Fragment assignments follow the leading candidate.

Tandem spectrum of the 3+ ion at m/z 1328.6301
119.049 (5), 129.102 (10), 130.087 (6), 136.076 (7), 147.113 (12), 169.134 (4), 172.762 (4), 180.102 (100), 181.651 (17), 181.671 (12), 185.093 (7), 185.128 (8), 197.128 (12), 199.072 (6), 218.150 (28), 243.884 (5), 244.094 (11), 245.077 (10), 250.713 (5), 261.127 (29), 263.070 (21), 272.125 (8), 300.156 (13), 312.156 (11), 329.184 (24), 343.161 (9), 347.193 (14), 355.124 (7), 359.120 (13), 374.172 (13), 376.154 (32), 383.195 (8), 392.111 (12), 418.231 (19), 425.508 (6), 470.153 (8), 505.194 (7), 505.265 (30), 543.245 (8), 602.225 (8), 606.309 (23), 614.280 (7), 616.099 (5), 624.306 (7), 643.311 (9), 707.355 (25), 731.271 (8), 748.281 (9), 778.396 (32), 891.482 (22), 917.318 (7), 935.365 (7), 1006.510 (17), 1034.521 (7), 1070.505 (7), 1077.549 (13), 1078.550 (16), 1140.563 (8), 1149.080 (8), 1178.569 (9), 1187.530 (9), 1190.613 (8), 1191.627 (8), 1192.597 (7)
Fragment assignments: y1 147.113, y2 218.150, y3 347.193, y4 418.231, y5 505.265, y6 606.309, y7 707.355, y8 778.396, y9 891.482, y10 1006.510, y11 1077.549, y12 1190.613, y19²⁺ 1034.521, b2 261.127, b3 376.154, b4 505.194, b6 748.281, y1-H2O 129.102, y1-NH3 130.087, y3-H2O 329.184, b2-CH4SO 197.128, b3-CH4SO 312.156, b8-NH3 917.318, int. AI 185.128, int. EN 244.094, int. DE 245.077, int. M(ox)D 263.070, int. AEA 272.125, int. DAI 300.156, int. DEN 359.120, int. PFE 374.172, int. M(ox)DE 392.111, immonium Y 136.076, y11 isotope 1078.550
Proposed peptide: LM(ox)DENEDAIAAALAEDLDRNPFEAYLADIATTSAEAK, strong, 90%
PTMs: oxidation on M2
Chemical formula: C170H267N43O65S
Monoisotopic mass: 3982.8630 Da
Matched intensity: 62%
Backbone bonds with an ion: 17 of 36
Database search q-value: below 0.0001
Source protein: Aldehyde dehydrogenase (Rv0147, P96824)
Position in protein: 80-116
Taxon: Mycobacterium tuberculosis
Residues the ladder does not order: L1-M2, N5-E6, D7-D18, R19-Y25

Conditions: Sample source (organism): Mycobacterium tuberculosis H37Rv. Proteins were subjected to digestion with trypsin. MS/MS acquired on Orbitrap Eclipse.